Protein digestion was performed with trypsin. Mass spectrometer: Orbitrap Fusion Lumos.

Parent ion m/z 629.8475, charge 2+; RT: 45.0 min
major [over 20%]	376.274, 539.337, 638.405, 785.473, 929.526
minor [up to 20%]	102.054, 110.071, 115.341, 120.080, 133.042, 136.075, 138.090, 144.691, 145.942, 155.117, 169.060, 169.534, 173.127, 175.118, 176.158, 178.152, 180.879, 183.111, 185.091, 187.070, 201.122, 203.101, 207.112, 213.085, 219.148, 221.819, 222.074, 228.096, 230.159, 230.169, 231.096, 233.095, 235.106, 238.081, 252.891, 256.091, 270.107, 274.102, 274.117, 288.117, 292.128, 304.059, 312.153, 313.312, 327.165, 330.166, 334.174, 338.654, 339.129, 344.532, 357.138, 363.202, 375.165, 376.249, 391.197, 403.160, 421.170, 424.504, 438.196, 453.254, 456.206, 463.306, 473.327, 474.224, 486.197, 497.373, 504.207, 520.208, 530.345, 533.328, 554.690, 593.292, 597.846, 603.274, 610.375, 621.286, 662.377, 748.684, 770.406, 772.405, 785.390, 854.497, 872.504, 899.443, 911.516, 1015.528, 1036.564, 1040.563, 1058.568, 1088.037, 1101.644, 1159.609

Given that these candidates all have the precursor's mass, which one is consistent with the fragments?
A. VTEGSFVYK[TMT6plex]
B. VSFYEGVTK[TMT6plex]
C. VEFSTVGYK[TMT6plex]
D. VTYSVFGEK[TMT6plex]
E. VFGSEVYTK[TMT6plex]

Answer: A, VTEGSFVYK[TMT6plex]. Series b and y, matched ions: 11 for A, 3 for B, 3 for C, 4 for D and 3 for E.

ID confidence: 0.99
What each peak is:
- 539.337: y2
- 638.405: y3
- 376.274: y1
- 785.473: y4
- 929.526: y6
- 1058.568: y7
- 183.111: b2-H2O
- 230.169: intact tag
- 872.504: y5
- 173.127: a2
- 201.122: b2
- 120.080: imm F
- 231.096: TE internal
- 603.274: b6-H2O
- 288.117: TEG internal
- 256.091: EGS-H2O internal
- 274.117: GSF-H2O internal
- 203.101: TE-CO internal
- 911.516: y6-H2O
- 1040.563: y7-H2O
- 312.153: b3-H2O
- 102.054: imm E
- 274.102: EGS internal
- 213.085: TE-H2O internal
- 187.070: EG internal
- 235.106: SF internal
- 456.206: b5-H2O
- 207.112: SF-CO internal
- 593.292: a6
- 270.107: TEG-H2O internal
- 421.170: EGSF internal
- 1159.609: y8
- 292.128: GSF internal
- 621.286: b6
- 169.060: EG-H2O internal
- 391.197: GSFV internal
- 854.497: y5-H2O
- 334.174: SFV internal
- 136.075: imm Y
- 330.166: b3